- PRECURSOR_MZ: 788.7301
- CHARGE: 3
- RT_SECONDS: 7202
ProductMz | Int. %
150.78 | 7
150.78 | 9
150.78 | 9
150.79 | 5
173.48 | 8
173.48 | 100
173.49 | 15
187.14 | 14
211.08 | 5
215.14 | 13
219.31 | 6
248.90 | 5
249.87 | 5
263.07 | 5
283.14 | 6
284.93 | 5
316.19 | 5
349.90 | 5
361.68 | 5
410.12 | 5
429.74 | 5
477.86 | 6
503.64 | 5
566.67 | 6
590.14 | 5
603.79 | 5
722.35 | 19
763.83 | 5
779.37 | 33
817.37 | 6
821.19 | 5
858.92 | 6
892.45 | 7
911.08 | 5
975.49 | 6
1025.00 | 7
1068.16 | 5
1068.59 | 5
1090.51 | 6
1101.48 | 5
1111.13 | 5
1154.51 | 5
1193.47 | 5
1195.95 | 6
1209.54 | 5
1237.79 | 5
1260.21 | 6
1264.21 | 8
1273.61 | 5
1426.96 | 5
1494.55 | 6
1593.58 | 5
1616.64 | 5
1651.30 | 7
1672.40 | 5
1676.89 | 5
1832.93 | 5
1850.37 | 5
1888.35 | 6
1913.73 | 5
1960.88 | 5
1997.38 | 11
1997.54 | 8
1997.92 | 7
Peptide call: TLTPGQTVVEALDM(+15.99)LGPESSFR
How sure: probable
PTMs: oxidation on M14; Chemical formula: C102H166N26O36S; Calculated monoisotopic mass: 2363.1679 Da; Mass error: +0.3 ppm; Explained intensity: 24%; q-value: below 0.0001; Protein match: Uridine diphosphate glucose pyrophosphatase NUDT14 (CHLRE_11g467524v5, A0A2K3D761); Position in protein: 17-38; Taxon: Chlamydomonas reinhardtii; Neutral mass: 2363.168 Da; Residues whose order the peaks leave open: T1-L2, P4-L12, D13-M14, P17-R22
Explained peaks: a2 187.14, b2 215.14, internal PGQ 283.14, b3 316.19, y6++ 361.68, y6 722.35, y7 779.37, y8 892.45, y9-CH4SO 975.49, y19++ 1025.00, y10-CH4SO 1090.51, y10 1154.51

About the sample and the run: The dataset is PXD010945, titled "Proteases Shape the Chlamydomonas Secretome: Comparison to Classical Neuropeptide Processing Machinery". In terms of species, the sample is from Chlamydomonas reinhardtii. The peptides result from digestion with trypsin. Instrument: Orbitrap Fusion; fragmentation: HCD.